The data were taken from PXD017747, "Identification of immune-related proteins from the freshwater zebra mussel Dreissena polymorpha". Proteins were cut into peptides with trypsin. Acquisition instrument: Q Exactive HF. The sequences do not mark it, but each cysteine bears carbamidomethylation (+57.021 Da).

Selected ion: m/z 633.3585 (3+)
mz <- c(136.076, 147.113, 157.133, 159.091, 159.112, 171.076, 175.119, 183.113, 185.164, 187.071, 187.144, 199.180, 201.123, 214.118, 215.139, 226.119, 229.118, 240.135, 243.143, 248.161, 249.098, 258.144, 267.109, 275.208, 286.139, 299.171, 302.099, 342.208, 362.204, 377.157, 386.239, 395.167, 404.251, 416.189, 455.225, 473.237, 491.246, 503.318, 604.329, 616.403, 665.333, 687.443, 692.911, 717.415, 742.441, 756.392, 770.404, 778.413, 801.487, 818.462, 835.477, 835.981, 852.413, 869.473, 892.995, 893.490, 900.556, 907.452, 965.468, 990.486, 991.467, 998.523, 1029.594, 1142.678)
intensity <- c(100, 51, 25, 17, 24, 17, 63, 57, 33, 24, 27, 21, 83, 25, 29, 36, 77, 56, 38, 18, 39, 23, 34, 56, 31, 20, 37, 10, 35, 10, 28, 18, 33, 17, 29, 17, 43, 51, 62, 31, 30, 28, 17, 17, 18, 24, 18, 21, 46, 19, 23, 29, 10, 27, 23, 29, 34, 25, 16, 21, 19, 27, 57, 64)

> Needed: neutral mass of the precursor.
Neutral mass = 3 × (m/z − 1.00728) = 1897.054 Da.

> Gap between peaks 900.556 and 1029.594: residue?
The residue matching the gap of 129.038 is glutamate (E), residue mass 129.043.

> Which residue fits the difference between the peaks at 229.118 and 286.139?
Gap: 57.021 | Match: glycine (G) | Residue mass: 57.021

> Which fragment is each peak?
y1+ 147.11 | internal GE 187.07 | a2+ 201.12 | internal VN 214.12 | b2+ 229.12 | a3+ 258.14 | y2+ 275.21 | b3+ 286.14 | internal NAL 299.17 | internal DGE 302.10 | y3-H2O+ 386.24 | y3+ 404.25 | b9-NH3++ 491.25 | y4+ 503.32 | y5+ 616.40 | y6+ 687.44 | y12++ 692.91 | y13++ 742.44 | b7+ 756.39 | y7+ 801.49 | y15++ 835.48 | y15++ iso1 835.98 | b8+ 869.47 | y16++ 893.00 | y16++ iso1 893.49 | y8+ 900.56 | b9+ 998.52 | y9+ 1029.59 | y10+ 1142.68

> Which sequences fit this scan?
LDGEVNKLEVNALVEKK - 99%

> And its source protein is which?
Sushi domain-containing protein (DPMN_063350, A0A9D4CB96), residues 210 to 226.

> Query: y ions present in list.
y1, y2, y3, y4, y5, y6, y7, y8, y9, y10, y12, y13, y15 and y16.

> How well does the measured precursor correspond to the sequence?
The m/z should be 633.3580 in theory, so the error is +0.9 ppm.

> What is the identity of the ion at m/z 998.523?
The peak at m/z 998.523 is b9+: the first 9 residues (LDGEVNKLE), charge 1+.